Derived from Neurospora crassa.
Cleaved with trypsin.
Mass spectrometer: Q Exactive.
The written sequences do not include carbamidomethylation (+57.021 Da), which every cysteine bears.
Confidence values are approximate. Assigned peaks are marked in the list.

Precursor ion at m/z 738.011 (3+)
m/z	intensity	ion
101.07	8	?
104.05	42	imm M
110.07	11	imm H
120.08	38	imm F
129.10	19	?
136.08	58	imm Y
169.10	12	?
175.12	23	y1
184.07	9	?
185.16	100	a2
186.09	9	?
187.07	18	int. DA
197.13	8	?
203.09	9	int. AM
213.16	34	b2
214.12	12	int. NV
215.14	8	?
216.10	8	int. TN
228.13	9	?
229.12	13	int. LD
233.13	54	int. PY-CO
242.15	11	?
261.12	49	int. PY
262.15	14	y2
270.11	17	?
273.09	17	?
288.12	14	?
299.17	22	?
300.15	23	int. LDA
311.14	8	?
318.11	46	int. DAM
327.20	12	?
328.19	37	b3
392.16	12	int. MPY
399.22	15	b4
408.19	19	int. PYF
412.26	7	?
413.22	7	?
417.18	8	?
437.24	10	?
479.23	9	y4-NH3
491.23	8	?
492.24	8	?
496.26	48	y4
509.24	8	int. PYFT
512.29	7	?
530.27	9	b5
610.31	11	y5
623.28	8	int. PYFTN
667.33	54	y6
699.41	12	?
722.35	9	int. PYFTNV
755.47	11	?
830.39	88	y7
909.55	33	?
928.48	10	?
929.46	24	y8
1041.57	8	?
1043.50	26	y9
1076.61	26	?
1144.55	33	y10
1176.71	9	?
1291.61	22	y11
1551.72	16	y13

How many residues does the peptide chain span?
The peptide has 19 residues.

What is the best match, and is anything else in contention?
VLDAMMPYFTNVYGNPHSR
Probability correct: 0.99
Other candidates: none

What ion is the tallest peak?
The peak at m/z 185.16 is assigned to a2, which represents the first 2 residues (VL), charge 1+, minus CO.